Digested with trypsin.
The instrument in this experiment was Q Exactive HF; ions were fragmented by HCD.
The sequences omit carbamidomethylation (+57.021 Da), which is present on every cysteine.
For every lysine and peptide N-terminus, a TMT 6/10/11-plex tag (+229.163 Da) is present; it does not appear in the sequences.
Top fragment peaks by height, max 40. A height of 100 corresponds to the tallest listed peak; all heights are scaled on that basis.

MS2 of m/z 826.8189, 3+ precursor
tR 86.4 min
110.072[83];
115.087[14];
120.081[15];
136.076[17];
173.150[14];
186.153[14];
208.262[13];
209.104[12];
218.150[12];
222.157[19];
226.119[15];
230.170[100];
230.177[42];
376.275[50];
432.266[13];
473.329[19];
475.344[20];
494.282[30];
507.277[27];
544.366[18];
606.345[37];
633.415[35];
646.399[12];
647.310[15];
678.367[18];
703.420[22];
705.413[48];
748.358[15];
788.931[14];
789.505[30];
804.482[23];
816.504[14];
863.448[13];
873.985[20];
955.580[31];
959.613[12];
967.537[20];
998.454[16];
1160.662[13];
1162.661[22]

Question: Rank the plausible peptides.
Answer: TTLTGLRPGTEYGIGVSAVK [very strong]

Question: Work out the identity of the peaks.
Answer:
Y immonium	136.08
cleaved tag	230.17
y1	376.28
b2	432.27
y2	475.34
y4	633.42
b4	646.40
b5	703.42
b13 2+	788.93
y6	789.51
b6	816.50
b15 2+	873.99
b7-NH3	955.58
y8	959.61

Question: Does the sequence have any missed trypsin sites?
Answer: There are none.